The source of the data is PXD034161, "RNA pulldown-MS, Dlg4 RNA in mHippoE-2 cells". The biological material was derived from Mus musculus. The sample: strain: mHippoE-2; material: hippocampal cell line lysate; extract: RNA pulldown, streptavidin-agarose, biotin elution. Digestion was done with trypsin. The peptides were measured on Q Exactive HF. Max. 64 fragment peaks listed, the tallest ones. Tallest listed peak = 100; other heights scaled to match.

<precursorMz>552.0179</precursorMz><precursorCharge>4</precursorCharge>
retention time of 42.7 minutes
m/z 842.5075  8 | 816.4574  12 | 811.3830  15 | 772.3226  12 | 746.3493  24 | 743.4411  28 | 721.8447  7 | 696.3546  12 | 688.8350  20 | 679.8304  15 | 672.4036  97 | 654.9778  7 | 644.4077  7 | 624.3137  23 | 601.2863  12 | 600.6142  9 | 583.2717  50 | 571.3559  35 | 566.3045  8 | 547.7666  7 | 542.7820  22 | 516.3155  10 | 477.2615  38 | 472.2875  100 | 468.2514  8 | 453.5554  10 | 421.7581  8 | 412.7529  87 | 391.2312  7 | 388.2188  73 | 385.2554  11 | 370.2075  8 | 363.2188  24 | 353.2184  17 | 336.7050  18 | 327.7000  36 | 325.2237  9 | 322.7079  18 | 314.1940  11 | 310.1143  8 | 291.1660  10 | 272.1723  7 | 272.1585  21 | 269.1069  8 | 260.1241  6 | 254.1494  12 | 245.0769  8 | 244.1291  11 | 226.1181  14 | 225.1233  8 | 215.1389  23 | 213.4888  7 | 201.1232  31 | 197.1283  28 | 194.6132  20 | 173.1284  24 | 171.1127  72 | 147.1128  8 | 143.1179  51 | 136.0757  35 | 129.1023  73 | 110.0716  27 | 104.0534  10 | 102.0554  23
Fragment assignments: 147.1128: y1+ +K; 291.1660: y3+ +GS; 388.2188: y4+ +P; 194.6132: y4++; 516.3155: y5+ +K; 644.4077: y6+ +K; 322.7079: y6++; 816.4574: y8+ +GD; 477.2615: y9++ +H; 542.7820: y10++ +M; 624.3137: y11++ +Y; 688.8350: y12++ +E; 746.3493: y13++ +D; 654.9778: y17+++; 601.2863: b5+; 129.1023: y1-H2O+; 370.2075: y4-H2O+; 314.1940: y6-NH3++; 679.8304: y12-H2O++; 225.1233: b2-H2O+; 583.2717: b5-H2O+; 696.3546: b6-H2O+; 811.3830: b7-H2O+; 772.3226: b13-H2O++; 102.0554: a1+; 215.1389: a2+; 547.7666: parent-NH3++++; 310.1143: int. HGD; 104.0534: immonium M; 110.0716: immonium H; 136.0757: immonium Y
ID: ELDKDLDEYMHGDKKPGSK, almost certain
PTMs: none | Chemical formula: C94H149N25O34S | Theoretical neutral mass: 2204.0419 Da | Mass error: +0.2 ppm | Intensity explained: 44% | Protein's organism: Mus musculus